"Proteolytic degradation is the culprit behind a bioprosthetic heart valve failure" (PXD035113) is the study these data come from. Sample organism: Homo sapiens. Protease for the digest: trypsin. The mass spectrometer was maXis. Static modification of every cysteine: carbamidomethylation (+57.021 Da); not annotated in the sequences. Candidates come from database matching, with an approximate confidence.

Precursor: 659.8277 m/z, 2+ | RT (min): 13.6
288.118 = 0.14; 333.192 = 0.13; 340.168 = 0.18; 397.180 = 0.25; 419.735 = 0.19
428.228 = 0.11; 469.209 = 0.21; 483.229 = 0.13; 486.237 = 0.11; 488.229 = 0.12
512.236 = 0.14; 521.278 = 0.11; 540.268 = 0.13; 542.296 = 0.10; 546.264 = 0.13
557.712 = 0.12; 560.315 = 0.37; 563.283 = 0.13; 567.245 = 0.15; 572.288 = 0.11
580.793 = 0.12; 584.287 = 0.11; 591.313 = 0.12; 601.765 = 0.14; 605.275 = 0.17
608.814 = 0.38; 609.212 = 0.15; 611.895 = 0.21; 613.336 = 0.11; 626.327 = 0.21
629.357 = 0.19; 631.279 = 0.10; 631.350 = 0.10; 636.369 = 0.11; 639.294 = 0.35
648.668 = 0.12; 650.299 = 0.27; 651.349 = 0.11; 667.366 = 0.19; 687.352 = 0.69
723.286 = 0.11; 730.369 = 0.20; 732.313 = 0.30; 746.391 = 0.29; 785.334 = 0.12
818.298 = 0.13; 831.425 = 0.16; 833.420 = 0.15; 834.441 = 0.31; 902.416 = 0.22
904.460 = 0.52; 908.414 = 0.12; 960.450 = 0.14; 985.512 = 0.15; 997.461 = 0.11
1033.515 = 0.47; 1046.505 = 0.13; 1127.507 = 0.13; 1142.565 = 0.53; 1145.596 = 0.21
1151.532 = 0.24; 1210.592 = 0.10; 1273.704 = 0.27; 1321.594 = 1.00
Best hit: SAQQASWQVSAR
Confidence: high
Modified residues: none; Theoretical neutral mass: 1317.6426 Da; Precursor mass error: -1.3 ppm; Explained intensity: 23%; Bond coverage: 6 of 11; Protein match: Apolipoprotein B-100 (APOB, P04114); Position in protein: 3081-3092; Species: Homo sapiens; Measured neutral mass: 1317.641 Da; Termini: one end was not made by the enzyme; Stretches of unproven order: S1-A2, Q8-V9, S10-R12
Ions assigned: 1142.565 (y10-H2O+), 904.460 (y8+), 560.315 (y5+), 746.391 (y6+), 397.180 (b4-H2O+), 469.209 (b5-NH3+), 833.420 (y7+), 333.192 (y3+), 1127.507 (b11-NH3+), 580.793 (y10++), 572.288 (y10-NH3++), 486.237 (b5+), 542.296 (y5-H2O+)